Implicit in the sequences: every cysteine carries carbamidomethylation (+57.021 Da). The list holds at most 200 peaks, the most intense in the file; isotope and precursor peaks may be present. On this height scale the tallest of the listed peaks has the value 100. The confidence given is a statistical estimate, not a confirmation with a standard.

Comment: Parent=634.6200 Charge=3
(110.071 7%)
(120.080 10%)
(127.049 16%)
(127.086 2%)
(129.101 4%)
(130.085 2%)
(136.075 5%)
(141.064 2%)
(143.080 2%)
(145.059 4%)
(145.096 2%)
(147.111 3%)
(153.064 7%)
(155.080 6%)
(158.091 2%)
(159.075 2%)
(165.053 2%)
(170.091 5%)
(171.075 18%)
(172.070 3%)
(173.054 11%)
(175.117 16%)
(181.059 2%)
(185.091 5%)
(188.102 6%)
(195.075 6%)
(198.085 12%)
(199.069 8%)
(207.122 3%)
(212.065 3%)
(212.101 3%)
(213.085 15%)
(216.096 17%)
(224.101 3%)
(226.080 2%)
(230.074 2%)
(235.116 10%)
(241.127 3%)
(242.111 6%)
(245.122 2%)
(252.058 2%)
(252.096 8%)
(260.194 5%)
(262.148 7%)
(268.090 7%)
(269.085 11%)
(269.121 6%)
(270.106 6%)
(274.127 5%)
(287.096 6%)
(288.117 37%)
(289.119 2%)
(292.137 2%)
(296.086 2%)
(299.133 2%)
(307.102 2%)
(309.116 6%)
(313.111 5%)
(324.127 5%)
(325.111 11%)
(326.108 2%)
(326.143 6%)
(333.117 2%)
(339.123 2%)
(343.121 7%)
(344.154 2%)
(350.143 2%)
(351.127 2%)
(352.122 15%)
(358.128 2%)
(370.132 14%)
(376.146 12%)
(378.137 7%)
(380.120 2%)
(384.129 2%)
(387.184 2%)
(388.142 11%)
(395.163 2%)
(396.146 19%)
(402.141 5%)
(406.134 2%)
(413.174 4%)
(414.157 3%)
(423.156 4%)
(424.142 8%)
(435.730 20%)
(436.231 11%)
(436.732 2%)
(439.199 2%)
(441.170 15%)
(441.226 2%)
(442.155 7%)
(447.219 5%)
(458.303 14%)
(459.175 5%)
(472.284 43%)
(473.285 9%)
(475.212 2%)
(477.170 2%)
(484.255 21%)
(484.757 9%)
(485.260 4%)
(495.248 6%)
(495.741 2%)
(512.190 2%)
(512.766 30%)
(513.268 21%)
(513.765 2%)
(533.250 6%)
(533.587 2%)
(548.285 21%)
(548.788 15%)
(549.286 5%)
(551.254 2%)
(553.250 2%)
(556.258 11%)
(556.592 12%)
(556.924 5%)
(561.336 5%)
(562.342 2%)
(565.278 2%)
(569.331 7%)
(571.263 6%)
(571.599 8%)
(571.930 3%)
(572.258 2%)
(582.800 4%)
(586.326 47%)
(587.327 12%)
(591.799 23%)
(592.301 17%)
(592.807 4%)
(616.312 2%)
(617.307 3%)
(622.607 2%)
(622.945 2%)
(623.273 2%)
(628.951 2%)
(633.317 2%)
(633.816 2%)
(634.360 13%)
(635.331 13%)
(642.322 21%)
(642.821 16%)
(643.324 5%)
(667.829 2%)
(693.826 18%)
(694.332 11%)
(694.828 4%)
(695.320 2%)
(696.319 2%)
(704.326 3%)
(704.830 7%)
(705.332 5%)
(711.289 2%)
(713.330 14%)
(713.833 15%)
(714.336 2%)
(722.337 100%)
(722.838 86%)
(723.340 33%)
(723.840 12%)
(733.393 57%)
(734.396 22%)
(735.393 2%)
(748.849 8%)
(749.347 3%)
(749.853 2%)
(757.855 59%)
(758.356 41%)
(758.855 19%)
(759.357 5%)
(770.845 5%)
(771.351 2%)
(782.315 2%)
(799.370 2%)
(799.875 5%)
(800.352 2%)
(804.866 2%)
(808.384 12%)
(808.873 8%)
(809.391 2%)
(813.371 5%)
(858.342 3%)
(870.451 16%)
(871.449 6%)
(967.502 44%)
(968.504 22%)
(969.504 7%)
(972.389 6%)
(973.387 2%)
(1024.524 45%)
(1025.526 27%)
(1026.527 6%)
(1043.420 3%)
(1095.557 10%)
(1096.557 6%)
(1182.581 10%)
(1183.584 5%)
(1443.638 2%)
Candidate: DNTGACTSAGPHFNPLSR 70% / something else 30%
Precursor neutral mass: 1900.838 Da
Ions assigned:
- 110.07: H immonium
- 120.08: F immonium
- 127.09: int GP-CO
- 141.06: int TG-H2O
- 155.08: int GP
- 158.09: y1-NH3
- 159.08: int TG
- 175.12: y1
- 188.10: int NT-CO
- 198.09: int NT-H2O
- 207.12: int PH-CO
- 212.07: b2-H2O
- 212.10: int NP
- 216.10: int NT
- 230.07: b2
- 235.12: int PH
- 245.12: y2-NH3
- 262.15: y2
- 292.14: int GPH
- 313.11: b3-H2O
- 333.12: int ACT
- 344.15: int NTGA
- 370.13: b4-H2O
- 388.14: b4
- 435.73: y7^2
- 436.23: y7^2 13C
- 436.73: y7^2 13C2
- 441.17: b5-H2O
- 442.16: b5-NH3
- 459.18: b5
- 472.28: y4
- 473.29: y4 13C
- 484.26: y8^2
- 484.76: y8^2 13C
- 485.26: y8^2 13C2
- 512.77: y9^2
- 513.27: y9^2 13C
- 548.29: y10^2
- 548.79: y10^2 13C
- 549.29: y10^2 13C2
- 582.80: y11-H2O^2
- 586.33: y5
- 587.33: y5 13C
- 591.80: y11^2
- 592.30: y11^2 13C
- 592.81: y11^2 13C2
- 642.32: y12^2
- 642.82: y12^2 13C
- 643.32: y12^2 13C2
- 713.33: y13-H2O^2
- 713.83: y13-H2O^2 13C
- 714.34: y13-H2O^2 13C2
- 722.34: y13^2
- 722.84: y13^2 13C
- 723.34: y13^2 13C2
- 723.84: y13^2 13C3
- 733.39: y6
- 734.40: y6 13C
- 735.39: y6 13C2
- 748.85: y14-H2O^2
- 749.35: y14-H2O^2 13C
- 749.85: y14-H2O^2 13C2
- 757.86: y14^2
- 758.36: y14^2 13C
- 758.86: y14^2 13C2
- 759.36: y14^2 13C3
- 870.45: y7
- 871.45: y7 13C
- 967.50: y8
- 968.50: y8 13C
- 969.50: y8 13C2
- 1024.52: y9
- 1025.53: y9 13C
- 1026.53: y9 13C2
- 1095.56: y10
- 1096.56: y10 13C
- 1182.58: y11
- 1183.58: y11 13C

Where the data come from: The sample comes from Homo sapiens. Fragmented by HCD.